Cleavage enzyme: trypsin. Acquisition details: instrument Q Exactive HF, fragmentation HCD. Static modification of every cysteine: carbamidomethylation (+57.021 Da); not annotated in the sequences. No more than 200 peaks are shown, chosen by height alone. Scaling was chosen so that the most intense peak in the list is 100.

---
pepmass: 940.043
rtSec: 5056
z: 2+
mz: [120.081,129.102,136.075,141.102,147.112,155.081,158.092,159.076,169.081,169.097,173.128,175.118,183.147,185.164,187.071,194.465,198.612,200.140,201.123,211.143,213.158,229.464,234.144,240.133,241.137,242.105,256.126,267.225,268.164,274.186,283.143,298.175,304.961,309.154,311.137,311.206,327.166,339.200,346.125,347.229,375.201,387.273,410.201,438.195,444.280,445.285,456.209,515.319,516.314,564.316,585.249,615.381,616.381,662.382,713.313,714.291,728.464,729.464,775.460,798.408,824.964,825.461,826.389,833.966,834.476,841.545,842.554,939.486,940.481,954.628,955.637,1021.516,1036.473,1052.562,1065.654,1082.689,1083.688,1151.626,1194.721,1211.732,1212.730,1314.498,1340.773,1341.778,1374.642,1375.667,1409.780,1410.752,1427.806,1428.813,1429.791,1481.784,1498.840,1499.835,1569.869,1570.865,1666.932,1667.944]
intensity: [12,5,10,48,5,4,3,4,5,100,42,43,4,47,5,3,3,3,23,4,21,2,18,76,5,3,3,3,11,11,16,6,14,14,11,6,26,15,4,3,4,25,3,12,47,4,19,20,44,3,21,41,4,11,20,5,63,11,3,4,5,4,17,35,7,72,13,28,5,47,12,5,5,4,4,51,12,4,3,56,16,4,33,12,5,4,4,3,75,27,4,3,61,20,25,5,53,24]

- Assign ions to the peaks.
  y1 +R at 175.118 | y2 +V at 274.186 | y3 +L at 387.273 | y4 +E at 516.314 | y5 +V at 615.381 | y6 +L at 728.464 | y7 +L at 841.545 | y8 +L at 954.628 | y9 +Q at 1082.689 | y10 +E at 1211.732 | y11 +E at 1340.773 | y12 +S at 1427.806 | y13 +A at 1498.840 | y14 +A at 1569.869 | y15 +P at 1666.932 | y15(2+) at 833.966 | b2 +VI at 213.158 | b11 at 1151.626 | y1-17 at 158.092 | y9-17 at 1065.654 | y11-17(2+) at 662.382 | y12-18 at 1409.780 | y15-18(2+) at 824.964 | b10-17 at 1021.516 | a2 at 185.164 | internal PA-28 at 141.102 | internal AS at 159.076 | internal PA at 169.097 | internal IP-28 at 183.147 | internal IP at 211.143 | internal PAA at 240.133 | internal PAAS at 327.166 | internal SEE at 346.125 | internal PAASE at 456.209 | internal PAASEE at 585.249 | internal PAA 13C at 241.137 | y5 13C at 616.381 | y6 13C at 729.464 | y15-18(2+) 13C at 825.461 | y7 13C at 842.554 | y8 13C at 955.637 | y9 13C at 1083.688 | y10 13C at 1212.730 | y11 13C at 1341.778 | y12 13C at 1428.813 | y13 13C at 1499.835 | y14 13C at 1570.865 | y15 13C at 1667.944

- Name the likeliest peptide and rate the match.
  VIPAASEEQLLLVELVR (0.99)